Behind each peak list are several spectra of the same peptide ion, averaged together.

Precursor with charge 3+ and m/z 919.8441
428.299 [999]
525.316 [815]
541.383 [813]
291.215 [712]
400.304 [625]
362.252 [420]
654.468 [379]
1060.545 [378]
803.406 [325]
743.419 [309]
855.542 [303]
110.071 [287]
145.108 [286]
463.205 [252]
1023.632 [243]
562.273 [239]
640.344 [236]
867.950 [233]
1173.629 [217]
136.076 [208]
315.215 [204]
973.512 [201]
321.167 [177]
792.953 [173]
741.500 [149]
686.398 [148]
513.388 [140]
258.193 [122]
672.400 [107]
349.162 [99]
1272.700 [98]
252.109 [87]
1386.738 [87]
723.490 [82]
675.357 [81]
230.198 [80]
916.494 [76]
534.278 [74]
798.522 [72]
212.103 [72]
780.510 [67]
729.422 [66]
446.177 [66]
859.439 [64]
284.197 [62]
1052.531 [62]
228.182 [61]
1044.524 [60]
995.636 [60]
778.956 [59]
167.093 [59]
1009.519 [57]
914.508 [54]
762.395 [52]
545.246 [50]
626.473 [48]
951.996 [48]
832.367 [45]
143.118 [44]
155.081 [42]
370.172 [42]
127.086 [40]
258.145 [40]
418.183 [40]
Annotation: y1 +K(itraq4) (291.215), y2 +A (362.252), y3 +Y (525.316), y4 +D (640.344), y5 +Y (803.406), y6 +I (916.494), y7 +G (973.512), y8 +S (1060.545), y9 +I (1173.629), y10 +V (1272.700), y11 +N (1386.738), y15++ (867.950), y17++ +PA (951.996), y20++ +SGG (1052.531), b1 +(itraq4)-I (258.193), b2 +G (315.215), b3 +I (428.299), b4 +I (541.383), b5 +L (654.468), b6 +S (741.500), b7 +G (798.522), b8 +G (855.542), b10 +PA (1023.632), b14++ (686.398), b15++ +N (743.419), b16++ +V (792.953), y15-NH3++ (859.439), b6-H2O (723.490), b7-H2O (780.510), a1 (230.198), a3 (400.304), a4 (513.388), a5 (626.473), a10 (995.636), internal GP-CO (127.086), internal GP (155.081), internal GGP (212.103), internal HN (252.109), internal LSG (258.145), internal GII (284.197), internal PGGH (349.162), internal PGGHN (463.205), internal PGGHNV (562.273), immonium H (110.071), immonium Y (136.076), whole tag (145.108)
Proposed peptide: (itraq4)-IGIILSGGPAPGGHNVISGIYDYAK(itraq4) [99%]
Intensity explained: 90%
Residues whose order the peaks leave open: P9-A10, P11-H14

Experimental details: The analysed material came from Plasmodium falciparum. Method used for fragmentation: HCD.